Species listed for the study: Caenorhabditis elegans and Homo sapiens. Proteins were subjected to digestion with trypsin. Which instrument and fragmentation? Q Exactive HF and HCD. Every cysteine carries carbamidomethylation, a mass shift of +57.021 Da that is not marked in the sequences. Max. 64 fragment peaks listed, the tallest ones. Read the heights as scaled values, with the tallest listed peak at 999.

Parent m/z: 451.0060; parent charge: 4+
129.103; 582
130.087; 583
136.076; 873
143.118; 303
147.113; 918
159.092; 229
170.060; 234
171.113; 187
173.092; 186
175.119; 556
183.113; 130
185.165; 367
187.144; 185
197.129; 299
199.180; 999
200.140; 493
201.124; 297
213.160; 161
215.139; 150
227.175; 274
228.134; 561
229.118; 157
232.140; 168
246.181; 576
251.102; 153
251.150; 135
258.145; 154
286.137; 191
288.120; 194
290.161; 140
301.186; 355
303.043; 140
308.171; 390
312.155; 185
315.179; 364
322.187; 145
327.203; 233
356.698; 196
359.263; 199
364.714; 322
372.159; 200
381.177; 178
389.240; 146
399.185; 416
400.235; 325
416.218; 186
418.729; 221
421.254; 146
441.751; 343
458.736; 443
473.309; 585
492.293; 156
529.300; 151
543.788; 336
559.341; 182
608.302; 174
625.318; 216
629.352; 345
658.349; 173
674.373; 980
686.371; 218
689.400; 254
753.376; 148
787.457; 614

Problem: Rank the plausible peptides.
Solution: AVHIAHVATADEINLVK
Estimated probability: 0.99
Close rivals: none

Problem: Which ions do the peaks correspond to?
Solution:
129.103,y1-H2O
130.087,y1-NH3
143.118,a2
147.113,y1
171.113,b2
246.181,y2
288.120,internal TAD
290.161,b3-H2O
308.171,b3
315.179,b6^2+
322.187,internal HIA
327.203,internal NLV
359.263,y3
364.714,b7^2+
400.235,b8^2+
421.254,b4
441.751,b9-H2O^2+
473.309,y4
492.293,b5
543.788,b11^2+
629.352,b6

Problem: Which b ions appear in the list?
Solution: b2, b3, b4, b5, b6, b7, b8 and b11.

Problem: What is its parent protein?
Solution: Multifunctional protein pyr-1 (pyr-1, Q18990, Caenorhabditis elegans), residues 1621 to 1637.

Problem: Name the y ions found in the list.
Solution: y1, y2, y3 and y4.

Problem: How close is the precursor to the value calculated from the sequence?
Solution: The calculated m/z is 451.0046, so the error is +3.1 ppm.